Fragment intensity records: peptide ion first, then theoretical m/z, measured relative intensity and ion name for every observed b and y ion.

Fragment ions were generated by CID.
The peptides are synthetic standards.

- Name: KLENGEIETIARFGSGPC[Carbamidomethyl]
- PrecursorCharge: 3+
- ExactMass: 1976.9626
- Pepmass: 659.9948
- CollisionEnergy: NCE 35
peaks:
> 186.118 0.01 [b3++]
> 242.186 0.05 [b2]
> 243.140 0.04 [b4++]
> 276.101 0.16 [y2]
> 333.123 0.11 [y3]
> 336.172 0.02 [b6++]
> 371.229 0.03 [b3]
> 420.155 0.09 [y4]
> 426.195 0.04 [y8++]
> 457.235 0.02 [b8++]
> 477.176 0.08 [y5]
> 485.272 0.07 [b4]
> 533.261 0.04 [y10++]
> 542.293 0.05 [b5]
> 564.301 0.09 [b10++]
> 624.245 0.43 [y6]
> 671.336 0.04 [b6]
> 677.870 0.38 [b12++]
> 747.356 0.06 [y14++]
> 751.404 0.22 [b13++]
> 779.915 0.48 [b14++]
> 780.346 0.48 [y7]
> 784.420 0.08 [b7]
> 804.378 0.17 [y15++]
> 823.431 0.46 [b15++]
> 851.383 0.43 [y8]
> 851.942 0.43 [b16++]
> 868.899 0.52 [y16++]
> 900.468 1.00 [b17++]
> 913.463 0.06 [b8]
> 925.441 0.43 [y17++]
> 964.467 0.07 [y9]
> 1014.510 0.05 [b9]
> 1065.515 0.02 [y10]
> 1127.594 0.01 [b10]
> 1194.557 0.01 [y11]
> 1198.631 0.01 [b11]

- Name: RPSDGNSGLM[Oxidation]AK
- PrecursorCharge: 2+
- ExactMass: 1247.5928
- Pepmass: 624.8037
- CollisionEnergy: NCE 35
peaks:
> 218.150 0.05 [y2]
> 254.161 0.07 [b2]
> 311.665 0.01 [y6++]
> 341.193 0.02 [b3]
> 365.185 0.09 [y3]
> 386.173 0.03 [b8++]
> 397.197 0.02 [y8++]
> 442.715 0.02 [b9++]
> 456.220 1.00 [b4]
> 478.269 0.02 [y4]
> 498.227 0.05 [y10++]
> 513.242 0.02 [b5]
> 516.232 0.13 [b10++]
> 535.291 0.08 [y5]
> 546.753 0.12 [y11++]
> 551.751 0.20 [b11++]
> 627.284 0.01 [b6]
> 714.317 0.05 [b7]
> 736.366 0.01 [y7]
> 771.338 0.07 [b8]
> 793.387 0.68 [y8]
> 884.422 0.24 [b9]
> 908.414 0.01 [y9]
> 995.446 0.03 [y10]
> 1031.458 0.17 [b10]
> 1092.499 0.07 [y11]
> 1102.495 0.15 [b11]

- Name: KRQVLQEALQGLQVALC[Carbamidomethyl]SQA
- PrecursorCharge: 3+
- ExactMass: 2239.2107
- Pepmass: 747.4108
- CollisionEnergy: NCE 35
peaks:
> 218.114 0.01 [y2]
> 285.203 0.01 [b2]
> 305.146 0.04 [y3]
> 313.211 0.01 [b5++]
> 377.240 0.03 [b6++]
> 413.262 0.01 [b3]
> 441.761 0.04 [b7++]
> 465.176 0.07 [y4]
> 477.280 0.05 [b8++]
> 512.330 0.02 [b4]
> 533.822 0.15 [b9++]
> 578.260 0.06 [y5]
> 597.851 0.21 [b10++]
> 625.414 0.03 [b5]
> 626.362 0.03 [b11++]
> 649.297 0.08 [y6]
> 682.904 0.20 [b12++]
> 746.933 0.01 [b13++]
> 753.473 0.01 [b6]
> 796.468 0.25 [b14++]
> 831.986 0.60 [b15++]
> 876.424 0.08 [y8]
> 882.516 0.02 [b7]
> 888.528 1.00 [b16++]
> 953.553 0.01 [b8]
> 968.543 0.90 [b17++]
> 989.508 0.02 [y9]
> 1012.060 0.37 [b18++]
> 1046.530 0.10 [y10]
> 1056.565 0.02 [y19++]
> 1066.637 0.02 [b9]
> 1076.089 0.05 [b19++]
> 1174.589 0.04 [y11]
> 1194.695 0.01 [b10]
> 1251.717 0.01 [b11]
> 1287.673 0.01 [y12]
> 1358.710 0.01 [y13]
> 1364.801 0.01 [b12]
> 1487.752 0.01 [y14]
> 1492.859 0.01 [b13]
> 1615.811 0.01 [y15]

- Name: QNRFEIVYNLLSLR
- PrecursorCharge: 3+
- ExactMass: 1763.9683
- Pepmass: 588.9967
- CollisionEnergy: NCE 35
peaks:
> 175.119 0.02 [y1]
> 200.109 0.01 [b3++]
> 243.109 0.01 [b2]
> 288.203 0.09 [y2]
> 301.205 0.01 [y5++]
> 338.164 0.02 [b5++]
> 358.227 0.02 [y6++]
> 375.235 0.58 [y3]
> 394.706 0.10 [b6++]
> 399.210 0.01 [b3]
> 439.758 0.19 [y7++]
> 444.240 0.25 [b7++]
> 488.319 0.75 [y4]
> 489.293 0.25 [y8++]
> 525.772 0.19 [b8++]
> 545.835 0.03 [y9++]
> 546.278 0.03 [b4]
> 582.793 0.14 [b9++]
> 601.403 0.20 [y5]
> 610.356 0.01 [y10++]
> 639.336 1.00 [b10++]
> 675.321 0.07 [b5]
> 683.890 0.01 [y11++]
> 695.878 0.61 [b11++]
> 715.446 0.33 [y6]
> 739.394 0.18 [b12++]
> 761.941 0.01 [y12++]
> 788.405 0.21 [b6]
> 795.936 0.05 [b13++]
> 818.962 0.01 [y13++]
> 878.509 0.35 [y7]
> 887.473 0.22 [b7]
> 977.578 0.05 [y8]
> 1050.537 0.03 [b8]
> 1090.662 0.01 [y9]
> 1164.580 0.01 [b9]
> 1219.704 0.01 [y10]
> 1277.664 0.01 [b10]
> 1366.773 0.01 [y11]

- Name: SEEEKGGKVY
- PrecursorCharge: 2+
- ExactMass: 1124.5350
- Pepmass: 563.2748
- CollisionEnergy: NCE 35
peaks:
> 182.081 0.09 [y1]
> 217.082 0.25 [b2]
> 281.150 0.19 [y2]
> 302.135 0.01 [b5++]
> 326.195 0.01 [y6++]
> 346.124 0.10 [b3]
> 359.156 0.01 [b7++]
> 390.716 0.02 [y7++]
> 409.245 0.03 [y3]
> 423.204 0.06 [b8++]
> 455.237 0.22 [y8++]
> 466.266 0.03 [y4]
> 472.738 1.00 [b9++]
> 475.167 0.13 [b4]
> 519.759 0.05 [y9++]
> 523.287 0.30 [y5]
> 603.262 0.04 [b5]
> 651.382 0.23 [y6]
> 660.284 0.04 [b6]
> 717.305 0.05 [b7]
> 780.425 0.18 [y7]
> 845.400 0.45 [b8]
> 909.468 0.19 [y8]
> 944.468 0.09 [b9]
> 1038.510 0.01 [y9]

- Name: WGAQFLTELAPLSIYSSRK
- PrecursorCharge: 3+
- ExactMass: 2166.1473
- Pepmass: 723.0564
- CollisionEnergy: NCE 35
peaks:
> 239.143 0.01 [y4++]
> 244.108 0.06 [b2]
> 303.214 0.01 [y2]
> 315.145 0.12 [b3]
> 320.674 0.01 [y5++]
> 377.216 0.01 [y6++]
> 390.246 0.01 [y3]
> 420.732 0.02 [y7++]
> 443.204 0.09 [b4]
> 477.274 0.06 [y8++]
> 477.278 0.06 [y4]
> 525.801 0.39 [y9++]
> 561.319 0.15 [y10++]
> 590.272 0.10 [b5]
> 617.861 0.29 [y11++]
> 640.341 0.13 [y5]
> 682.383 0.32 [y12++]
> 703.356 0.11 [b6]
> 732.906 0.47 [y13++]
> 753.425 0.04 [y6]
> 789.448 1.00 [y14++]
> 804.404 0.02 [b7]
> 840.457 0.10 [y7]
> 933.446 0.04 [b8]
> 953.541 0.04 [y8]
> 1046.531 0.03 [b9]
> 1050.594 0.24 [y9]
> 1117.568 0.07 [b10]
> 1121.631 0.03 [y10]
> 1214.620 0.01 [b11]
> 1234.715 0.01 [y11]
> 1327.704 0.01 [b12]
> 1363.758 0.01 [y12]
> 1414.737 0.01 [b13]
> 1464.806 0.01 [y13]
> 1527.821 0.01 [b14]
> 1724.958 0.01 [y15]

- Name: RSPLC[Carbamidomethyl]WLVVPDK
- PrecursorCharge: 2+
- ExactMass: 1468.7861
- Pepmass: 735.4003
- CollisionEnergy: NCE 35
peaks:
> 244.140 0.02 [b2]
> 262.140 0.04 [y2]
> 335.710 0.01 [y6++]
> 341.193 0.06 [b3]
> 359.193 0.47 [y3]
> 400.697 0.01 [b6++]
> 454.277 0.01 [b4]
> 457.239 0.04 [b7++]
> 458.261 0.12 [y4]
> 506.773 0.05 [b8++]
> 508.765 0.01 [y8++]
> 556.308 0.02 [b9++]
> 557.329 0.03 [y5]
> 565.307 0.01 [y9++]
> 604.834 0.01 [b10++]
> 613.834 0.01 [y10++]
> 614.308 0.03 [b5]
> 657.350 0.01 [y11++]
> 662.348 0.01 [b11++]
> 670.413 0.02 [y6]
> 800.387 0.05 [b6]
> 856.493 0.01 [y7]
> 913.471 0.08 [b7]
> 1012.540 0.26 [b8]
> 1016.523 0.01 [y8]
> 1111.608 1.00 [b9]
> 1129.607 0.01 [y9]
> 1208.661 0.01 [b10]
> 1226.660 0.01 [y10]
> 1313.692 0.01 [y11]
> 1323.688 0.06 [b11]

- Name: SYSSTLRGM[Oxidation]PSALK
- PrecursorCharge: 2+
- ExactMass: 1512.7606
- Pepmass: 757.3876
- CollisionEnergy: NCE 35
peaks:
> 251.103 0.04 [b2]
> 260.197 0.17 [y2]
> 331.234 0.10 [y3]
> 338.135 0.07 [b3]
> 360.191 0.02 [y7++]
> 398.203 0.05 [b7++]
> 418.266 0.04 [y4]
> 425.167 0.02 [b4]
> 438.242 0.01 [y8++]
> 494.784 0.04 [y9++]
> 500.232 0.04 [b9++]
> 515.319 0.70 [y5]
> 526.214 0.04 [b5]
> 545.308 0.12 [y10++]
> 548.758 0.05 [b10++]
> 588.824 0.17 [y11++]
> 592.274 0.09 [b11++]
> 627.793 0.15 [b12++]
> 632.340 0.39 [y12++]
> 639.298 0.06 [b6]
> 662.354 0.09 [y6]
> 684.335 0.21 [b13++]
> 719.376 0.24 [y7]
> 795.400 0.30 [b7]
> 852.421 0.06 [b8]
> 875.477 0.09 [y8]
> 988.561 0.08 [y9]
> 999.456 1.00 [b9]
> 1089.609 0.09 [y10]
> 1096.509 0.04 [b10]
> 1176.641 0.05 [y11]
> 1183.541 0.16 [b11]
> 1254.578 0.51 [b12]
> 1263.673 0.09 [y12]
> 1367.662 0.57 [b13]

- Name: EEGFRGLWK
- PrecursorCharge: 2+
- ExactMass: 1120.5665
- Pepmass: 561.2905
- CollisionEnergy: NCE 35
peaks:
> 252.152 0.01 [y4++]
> 259.092 0.03 [b2]
> 316.114 0.06 [b3]
> 330.203 0.01 [y5++]
> 333.192 0.28 [y2]
> 338.656 0.01 [b6++]
> 395.198 0.01 [b7++]
> 403.737 0.02 [y6++]
> 432.248 1.00 [y7++]
> 446.276 0.02 [y3]
> 463.182 0.01 [b4]
> 488.238 0.25 [b8++]
> 496.769 0.83 [y8++]
> 503.298 0.14 [y4]
> 619.283 0.08 [b5]
> 659.399 0.08 [y5]
> 676.305 0.02 [b6]
> 789.389 0.46 [b7]
> 806.467 0.03 [y6]
> 863.489 0.34 [y7]
> 975.468 0.85 [b8]
> 992.531 0.04 [y8]

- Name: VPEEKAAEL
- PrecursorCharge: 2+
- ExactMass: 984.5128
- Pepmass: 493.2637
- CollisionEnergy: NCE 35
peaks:
> 197.128 0.03 [b2]
> 261.145 0.01 [y2]
> 266.160 0.01 [y5++]
> 292.158 0.01 [b5++]
> 326.171 0.01 [b3]
> 327.676 0.01 [b6++]
> 332.182 0.01 [y3]
> 363.195 0.01 [b7++]
> 395.203 0.01 [y7++]
> 403.219 0.01 [y4]
> 427.716 0.06 [b8++]
> 443.729 1.00 [y8++]
> 455.214 0.01 [b4]
> 531.314 0.01 [y5]
> 583.309 0.01 [b5]
> 654.346 0.01 [b6]
> 660.356 0.03 [y6]
> 725.383 0.02 [b7]
> 789.399 0.10 [y7]
> 854.425 0.03 [b8]
> 886.452 0.05 [y8]

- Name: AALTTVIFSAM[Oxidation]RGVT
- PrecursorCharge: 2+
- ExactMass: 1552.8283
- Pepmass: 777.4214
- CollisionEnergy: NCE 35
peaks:
> 219.134 0.01 [y2]
> 256.166 0.01 [b3]
> 276.155 0.01 [y3]
> 357.213 0.01 [b4]
> 369.184 0.01 [y7++]
> 432.257 0.02 [y4]
> 442.718 0.01 [y8++]
> 458.261 0.01 [b5]
> 499.260 0.01 [y9++]
> 548.795 0.01 [y10++]
> 557.329 0.03 [b6]
> 579.292 0.02 [y5]
> 599.318 0.01 [y11++]
> 639.847 0.14 [b12++]
> 650.329 0.04 [y6]
> 668.358 0.64 [b13++]
> 670.413 0.04 [b7]
> 706.384 0.01 [y13++]
> 717.892 1.00 [b14++]
> 737.361 0.06 [y7]
> 817.482 0.03 [b8]
> 884.429 0.04 [y8]
> 904.514 0.02 [b9]
> 975.551 0.01 [b10]
> 997.514 0.05 [y9]
> 1096.582 0.01 [y10]
> 1122.586 0.02 [b11]
> 1197.630 0.01 [y11]
> 1278.688 0.02 [b12]
> 1298.677 0.01 [y12]
> 1335.709 0.04 [b13]
> 1411.761 0.01 [y13]
> 1434.777 0.01 [b14]

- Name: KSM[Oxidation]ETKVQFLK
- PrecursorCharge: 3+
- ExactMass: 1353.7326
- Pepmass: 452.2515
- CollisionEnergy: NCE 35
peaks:
> 147.113 0.11 [y1]
> 182.088 0.01 [b3++]
> 204.136 0.07 [y3++]
> 216.134 0.01 [b2]
> 260.197 0.02 [y2]
> 268.166 0.01 [y4++]
> 297.134 0.01 [b5++]
> 317.700 0.14 [y5++]
> 361.181 0.02 [b6++]
> 363.170 0.01 [b3]
> 381.747 0.05 [y6++]
> 407.265 0.09 [y3]
> 410.715 0.07 [b7++]
> 432.271 1.00 [y7++]
> 492.212 0.18 [b4]
> 496.792 0.02 [y8++]
> 535.324 0.17 [y4]
> 548.279 0.06 [b9++]
> 593.260 0.07 [b5]
> 604.821 0.35 [b10++]
> 613.826 1.00 [y10++]
> 634.392 0.30 [y5]
> 721.355 0.06 [b6]
> 762.487 0.02 [y6]
> 820.423 0.02 [b7]
> 863.535 0.01 [y7]
> 948.482 0.01 [b8]
> 992.578 0.01 [y8]